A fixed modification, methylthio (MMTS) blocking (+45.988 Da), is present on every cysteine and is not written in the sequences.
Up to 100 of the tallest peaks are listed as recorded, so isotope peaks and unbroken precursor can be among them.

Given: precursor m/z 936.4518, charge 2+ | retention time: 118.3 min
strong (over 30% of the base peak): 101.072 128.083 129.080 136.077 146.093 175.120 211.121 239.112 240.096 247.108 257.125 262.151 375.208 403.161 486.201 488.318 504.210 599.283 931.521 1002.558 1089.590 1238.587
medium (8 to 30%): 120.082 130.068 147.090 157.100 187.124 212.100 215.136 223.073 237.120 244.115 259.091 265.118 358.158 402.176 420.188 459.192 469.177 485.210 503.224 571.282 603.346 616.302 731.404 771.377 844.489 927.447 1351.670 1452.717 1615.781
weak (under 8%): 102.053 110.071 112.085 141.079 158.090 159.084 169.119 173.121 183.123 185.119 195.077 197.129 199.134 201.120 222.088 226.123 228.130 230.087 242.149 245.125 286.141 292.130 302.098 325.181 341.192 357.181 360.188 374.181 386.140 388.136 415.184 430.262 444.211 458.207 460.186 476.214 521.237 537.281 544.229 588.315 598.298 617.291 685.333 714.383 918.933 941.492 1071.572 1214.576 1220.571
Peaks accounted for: a1+ = 101.072 | imm Y = 136.077 | y1-NH3+ = 158.090 | y1+ = 175.120 | b2-H2O+ = 239.112 | b2-NH3+ = 240.096 | LQ internal = 242.149 | y2-NH3+ = 245.125 | YT-H2O internal = 247.108 | b2+ = 257.125 | y2+ = 262.151 | YT internal = 265.118 | QY internal = 292.130 | b3-H2O+ = 402.176 | b3-NH3+ = 403.161 | b3+ = 420.188 | SLQD internal = 444.211 | y4+ = 488.318 | b4-H2O+ = 503.224 | b4-NH3+ = 504.210 | b4+ = 521.237 | y5+ = 603.346 | b5-NH3+ = 617.291 | y6-NH3+ = 714.383 | y6+ = 731.404 | y7+ = 844.489 | precursor-H2O++ = 927.447 | y8+ = 931.521 | y9+ = 1002.558 | y10-H2O+ = 1071.572 | y10+ = 1089.590 | y11-H2O+ = 1220.571 | y11+ = 1238.587 | y12+ = 1351.670 | y13+ = 1452.717 | y14+ = 1615.781
Likeliest peptide: QQYTLCSASLQDIISR
Conf.: 0.99
Mods: only the fixed ones; Monoisotopic mass: 1870.8917 Da; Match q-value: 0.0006; Observed mass: 1870.889 Da

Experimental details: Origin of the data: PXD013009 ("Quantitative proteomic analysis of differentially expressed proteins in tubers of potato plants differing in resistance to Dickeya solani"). Sample: Solanum tuberosum. Experimental condition: material: tuber tissue. The proteins underwent trypsin digestion. Instrument = Q Exactive.